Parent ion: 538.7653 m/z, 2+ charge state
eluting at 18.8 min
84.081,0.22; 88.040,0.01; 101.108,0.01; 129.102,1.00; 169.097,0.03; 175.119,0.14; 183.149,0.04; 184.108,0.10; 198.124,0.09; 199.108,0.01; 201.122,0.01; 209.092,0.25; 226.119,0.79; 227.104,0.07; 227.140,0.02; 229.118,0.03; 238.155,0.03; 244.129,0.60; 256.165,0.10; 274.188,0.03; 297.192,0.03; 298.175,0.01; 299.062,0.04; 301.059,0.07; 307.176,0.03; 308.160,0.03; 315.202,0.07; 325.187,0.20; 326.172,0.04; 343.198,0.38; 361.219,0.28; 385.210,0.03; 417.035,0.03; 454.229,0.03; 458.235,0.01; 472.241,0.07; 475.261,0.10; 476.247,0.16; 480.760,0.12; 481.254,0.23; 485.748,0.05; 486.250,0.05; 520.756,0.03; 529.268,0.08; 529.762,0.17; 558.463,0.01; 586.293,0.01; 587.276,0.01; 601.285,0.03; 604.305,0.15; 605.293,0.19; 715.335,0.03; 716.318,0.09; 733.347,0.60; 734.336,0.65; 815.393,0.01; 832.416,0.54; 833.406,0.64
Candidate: DKVEEN[Deamidated]SVR
Confidence: 98%
Mods: deamidation on N6
Formula: C43H73N13O19
Monoisotopic mass: 1075.5146 Da
Precursor mass error: +1.4 ppm
Backbone bonds with an ion: 8 of 8
Protein's organism: Homo sapiens
Precursor neutral mass: 1075.516 Da
Stretches of unproven order: none
Labelled peaks: 175.12 (y1), 274.19 (y2), 361.22 (y3), 476.25 (y4), 605.29 (y5), 734.34 (y6), 833.41 (y7), 481.25 (y8^2+), 244.13 (b2), 343.20 (b3), 472.24 (b4), 601.29 (b5), 716.32 (b6), 458.24 (y4-H2O), 587.28 (y5-H2O), 815.39 (y7-H2O), 226.12 (b2-H2O), 227.10 (b2-NH3), 325.19 (b3-H2O), 326.17 (b3-NH3), 454.23 (b4-H2O), 88.04 (a1), 315.20 (a3), 529.76 (parent-H2O^2+), 201.12 (int VE-CO), 229.12 (int VE), 84.08 (Imm-K-NH3), 101.11 (Imm-K)

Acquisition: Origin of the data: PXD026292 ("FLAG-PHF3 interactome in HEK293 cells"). The sample under study is from Homo sapiens. Sample conditions: strain: HEK293T; material: cells (anti-FLAG immunoprecipitate); time: 48 h after transfection. Proteolytic enzyme: trypsin. Precursors were fragmented using HCD; instrument: Q Exactive.